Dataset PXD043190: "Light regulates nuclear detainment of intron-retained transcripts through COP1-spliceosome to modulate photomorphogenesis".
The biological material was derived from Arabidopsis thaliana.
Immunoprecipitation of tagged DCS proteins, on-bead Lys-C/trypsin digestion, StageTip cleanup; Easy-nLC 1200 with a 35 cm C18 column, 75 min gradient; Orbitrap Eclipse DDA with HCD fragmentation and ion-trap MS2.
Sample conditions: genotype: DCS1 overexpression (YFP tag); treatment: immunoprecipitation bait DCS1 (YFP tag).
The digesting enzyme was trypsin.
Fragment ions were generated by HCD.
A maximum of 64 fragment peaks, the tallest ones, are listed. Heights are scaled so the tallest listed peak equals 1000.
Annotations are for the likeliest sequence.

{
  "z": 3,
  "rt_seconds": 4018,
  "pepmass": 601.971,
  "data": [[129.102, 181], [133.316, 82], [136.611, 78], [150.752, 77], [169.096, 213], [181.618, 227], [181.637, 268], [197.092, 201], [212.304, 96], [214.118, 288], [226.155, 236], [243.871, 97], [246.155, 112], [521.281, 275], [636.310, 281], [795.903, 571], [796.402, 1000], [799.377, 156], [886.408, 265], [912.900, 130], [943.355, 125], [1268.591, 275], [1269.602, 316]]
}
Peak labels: 246.155 y(2) | 521.281 y(4) | 636.310 y(5) | 799.377 y(6) | 886.408 y(7) | 1268.591 y(11) | 795.903 y(14)^2 | 214.118 b(2) | 197.092 b(2)-17 | 226.155 int PK | 796.402 y(14)^2+i | 1269.602 y(11)+i
Candidates:
* VNPPKPGDISYDQFAR | high, 90%
Modifications: none
Calculated monoisotopic mass: 1802.8951 Da
Matched intensity: 72%
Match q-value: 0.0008
Source protein: Glutamate--glyoxylate aminotransferase 1 (GGAT1, Q9LR30)
Measured neutral mass: 1802.891 Da
Termini: one end was not made by the enzyme
Stretches of unproven order: V1-N2, P3-K5, P6-I9, Q13-F14, A15-R16